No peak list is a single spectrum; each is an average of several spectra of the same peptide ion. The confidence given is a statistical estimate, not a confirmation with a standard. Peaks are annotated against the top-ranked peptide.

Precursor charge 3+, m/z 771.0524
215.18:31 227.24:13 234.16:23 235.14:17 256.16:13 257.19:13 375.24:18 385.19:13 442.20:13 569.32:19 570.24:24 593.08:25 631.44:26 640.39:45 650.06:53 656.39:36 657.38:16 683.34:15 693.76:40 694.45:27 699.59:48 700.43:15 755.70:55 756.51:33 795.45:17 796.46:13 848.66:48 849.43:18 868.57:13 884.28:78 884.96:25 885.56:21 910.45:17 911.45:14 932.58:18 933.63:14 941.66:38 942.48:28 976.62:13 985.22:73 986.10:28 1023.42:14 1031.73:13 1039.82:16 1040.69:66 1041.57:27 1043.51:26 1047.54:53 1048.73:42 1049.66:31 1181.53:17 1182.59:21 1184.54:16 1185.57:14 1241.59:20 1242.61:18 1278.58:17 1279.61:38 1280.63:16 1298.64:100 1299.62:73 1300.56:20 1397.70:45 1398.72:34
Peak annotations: 375.24 -> y_3 +SIR; 569.32 -> y_5 +GH; 656.39 -> y_6 +S; 1047.54 -> y_9 +YEV; 1184.54 -> y_10 +H; 593.08 -> y_10++; 1241.59 -> y_11 +G; 1298.64 -> y_12 +G; 650.06 -> y_12++; 1397.70 -> y_13 +V; 699.59 -> y_13++; 755.70 -> y_14++ +L; 848.66 -> y_16++ +GQ; 941.66 -> y_18++ +DA; 985.22 -> y_19++ +S; 215.18 -> b_2 +TL; 932.58 -> y_18-H2O++; 884.28 -> y_17++ or y_8; 657.38 -> y_6 M+1; 1048.73 -> y_9 M+1; 1185.57 -> y_10 M+1; 1242.61 -> y_11 M+1; 1299.62 -> y_12 M+1; 1398.72 -> y_13 M+1
Call: TLQSDAGQLVGGHYEVSGHSIR 99%
Molecular formula: C98H155N31O34; Share of listed intensity explained: 53%; From protein: Putative Lon protease homolog (ycbZ, P75867); Location: 79-100; Organism: Escherichia coli; Order not fixed by the main ion series: T1-L2, D5-A6, G7-Q8, Y14-V16, G18-H19, S20-R22

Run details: The material is from Escherichia coli. Peptides were fragmented with HCD. Low-resolution MS/MS; allow 0.5 m/z on fragment masses.